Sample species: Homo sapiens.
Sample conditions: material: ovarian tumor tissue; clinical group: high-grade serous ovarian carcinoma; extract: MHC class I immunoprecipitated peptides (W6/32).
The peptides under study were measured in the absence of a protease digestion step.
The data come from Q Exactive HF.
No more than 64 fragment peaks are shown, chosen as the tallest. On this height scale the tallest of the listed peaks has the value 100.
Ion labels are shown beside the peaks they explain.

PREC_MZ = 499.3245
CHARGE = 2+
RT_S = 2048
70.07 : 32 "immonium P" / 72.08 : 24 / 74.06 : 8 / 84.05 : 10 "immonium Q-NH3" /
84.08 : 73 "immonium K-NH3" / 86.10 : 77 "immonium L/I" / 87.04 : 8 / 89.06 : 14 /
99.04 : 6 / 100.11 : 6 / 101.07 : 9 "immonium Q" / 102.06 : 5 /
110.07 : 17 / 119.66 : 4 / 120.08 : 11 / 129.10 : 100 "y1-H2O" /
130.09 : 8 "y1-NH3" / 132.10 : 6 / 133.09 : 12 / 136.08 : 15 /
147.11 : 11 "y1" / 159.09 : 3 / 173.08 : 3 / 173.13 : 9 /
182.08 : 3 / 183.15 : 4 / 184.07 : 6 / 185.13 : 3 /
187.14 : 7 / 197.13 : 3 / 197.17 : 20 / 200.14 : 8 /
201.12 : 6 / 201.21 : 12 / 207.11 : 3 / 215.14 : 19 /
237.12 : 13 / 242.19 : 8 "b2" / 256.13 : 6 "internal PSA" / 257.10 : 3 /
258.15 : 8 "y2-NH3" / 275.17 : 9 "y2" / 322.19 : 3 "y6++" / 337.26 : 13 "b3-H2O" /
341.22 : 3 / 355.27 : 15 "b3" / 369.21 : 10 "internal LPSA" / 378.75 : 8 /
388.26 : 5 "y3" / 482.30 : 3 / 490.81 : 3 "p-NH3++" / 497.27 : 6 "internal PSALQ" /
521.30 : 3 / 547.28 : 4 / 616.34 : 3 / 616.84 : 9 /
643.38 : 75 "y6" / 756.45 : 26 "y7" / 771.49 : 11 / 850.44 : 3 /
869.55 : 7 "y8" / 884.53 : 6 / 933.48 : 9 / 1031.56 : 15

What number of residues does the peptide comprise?
Its length is 9 residues.

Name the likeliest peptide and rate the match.
KLLPSALQK (0.99)

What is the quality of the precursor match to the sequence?
Compared with the calculated m/z (499.3239), the error amounts to +1.3 ppm.

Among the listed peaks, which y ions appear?
y1, y2, y3, y6, y7 and y8.

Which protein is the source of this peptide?
Solute carrier family 15 member 3 (SLC15A3, Q8IY34), residues 402 to 410.

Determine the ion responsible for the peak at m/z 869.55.
The peak at m/z 869.55 belongs to y8, i.e. the last 8 residues (LLPSALQK), charge 1+.